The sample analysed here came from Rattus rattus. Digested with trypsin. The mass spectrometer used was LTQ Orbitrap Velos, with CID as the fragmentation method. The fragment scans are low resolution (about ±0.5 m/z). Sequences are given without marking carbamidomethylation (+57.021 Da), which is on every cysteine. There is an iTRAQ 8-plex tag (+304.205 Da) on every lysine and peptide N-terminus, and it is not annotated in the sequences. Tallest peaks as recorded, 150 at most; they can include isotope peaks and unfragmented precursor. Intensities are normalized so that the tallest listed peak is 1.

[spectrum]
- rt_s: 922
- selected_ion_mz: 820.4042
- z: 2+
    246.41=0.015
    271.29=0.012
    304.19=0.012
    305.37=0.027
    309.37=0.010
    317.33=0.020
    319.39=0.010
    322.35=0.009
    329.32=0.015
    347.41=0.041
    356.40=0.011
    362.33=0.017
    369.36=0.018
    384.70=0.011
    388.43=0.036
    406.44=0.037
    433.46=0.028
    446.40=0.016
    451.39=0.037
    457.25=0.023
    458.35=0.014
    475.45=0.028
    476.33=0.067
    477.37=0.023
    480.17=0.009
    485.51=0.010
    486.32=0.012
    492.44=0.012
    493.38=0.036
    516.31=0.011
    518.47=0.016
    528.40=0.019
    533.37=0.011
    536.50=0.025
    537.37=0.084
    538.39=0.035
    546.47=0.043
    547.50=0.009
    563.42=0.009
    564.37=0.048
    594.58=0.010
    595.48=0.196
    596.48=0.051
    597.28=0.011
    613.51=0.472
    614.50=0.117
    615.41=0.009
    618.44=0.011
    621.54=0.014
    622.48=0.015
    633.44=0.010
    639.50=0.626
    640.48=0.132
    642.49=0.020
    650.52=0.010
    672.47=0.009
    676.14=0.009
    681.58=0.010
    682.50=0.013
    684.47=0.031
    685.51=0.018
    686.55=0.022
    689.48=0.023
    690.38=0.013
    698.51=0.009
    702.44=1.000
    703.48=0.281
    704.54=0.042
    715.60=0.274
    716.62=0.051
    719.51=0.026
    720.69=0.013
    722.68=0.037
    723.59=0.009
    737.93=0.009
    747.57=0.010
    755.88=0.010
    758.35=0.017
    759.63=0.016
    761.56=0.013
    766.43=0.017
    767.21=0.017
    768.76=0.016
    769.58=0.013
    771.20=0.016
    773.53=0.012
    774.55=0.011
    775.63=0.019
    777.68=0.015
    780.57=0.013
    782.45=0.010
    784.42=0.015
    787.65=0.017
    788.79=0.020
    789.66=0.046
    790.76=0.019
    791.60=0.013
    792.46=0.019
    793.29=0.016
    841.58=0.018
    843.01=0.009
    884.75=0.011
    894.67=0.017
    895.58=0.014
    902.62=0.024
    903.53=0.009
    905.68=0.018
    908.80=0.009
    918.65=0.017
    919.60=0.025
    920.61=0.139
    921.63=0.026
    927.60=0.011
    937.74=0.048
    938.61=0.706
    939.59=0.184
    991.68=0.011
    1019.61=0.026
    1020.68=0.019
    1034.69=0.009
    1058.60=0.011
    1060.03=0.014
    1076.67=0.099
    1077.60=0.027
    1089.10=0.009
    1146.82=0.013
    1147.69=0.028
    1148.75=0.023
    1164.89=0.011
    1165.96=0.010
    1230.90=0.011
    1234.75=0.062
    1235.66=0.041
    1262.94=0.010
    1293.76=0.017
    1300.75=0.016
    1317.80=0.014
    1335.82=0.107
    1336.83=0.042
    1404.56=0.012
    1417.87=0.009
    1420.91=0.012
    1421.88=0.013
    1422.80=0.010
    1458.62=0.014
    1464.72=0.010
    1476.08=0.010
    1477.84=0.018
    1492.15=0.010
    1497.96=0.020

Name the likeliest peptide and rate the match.
TSAGTTDPEEATR
Match probability: 99%

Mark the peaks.
347.41 -> y3, 476.33 -> y4, 702.44 -> y6, 1019.61 -> y9, 1076.67 -> y10, 1147.69 -> y11, 1234.75 -> y12, 406.44 -> b1, 493.38 -> b2, 564.37 -> b3, 722.68 -> b5, 938.61 -> b7, 684.47 -> y6-H2O, 475.45 -> b2-H2O, 546.47 -> b3-H2O, 920.61 -> b7-H2O, 536.50 -> a3, 477.37 -> y4 13C, 547.50 -> b3-H2O 13C, 685.51 -> y6-H2O 13C, 703.48 -> y6 13C, 723.59 -> b5 13C, 921.63 -> b7-H2O 13C, 939.59 -> b7 13C, 1020.68 -> y9 13C, 1077.60 -> y10 13C, 1148.75 -> y11 13C, 1235.66 -> y12 13C

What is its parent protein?
Microtubule-associated protein 7 (Map7, A0ABK0L9L9, Rattus norvegicus), residues 467 to 479 (other genes whose proteins hold it: 1).

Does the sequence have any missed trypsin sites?
The peptide contains none.

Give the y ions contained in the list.
y3, y4, y6, y9, y10, y11 and y12.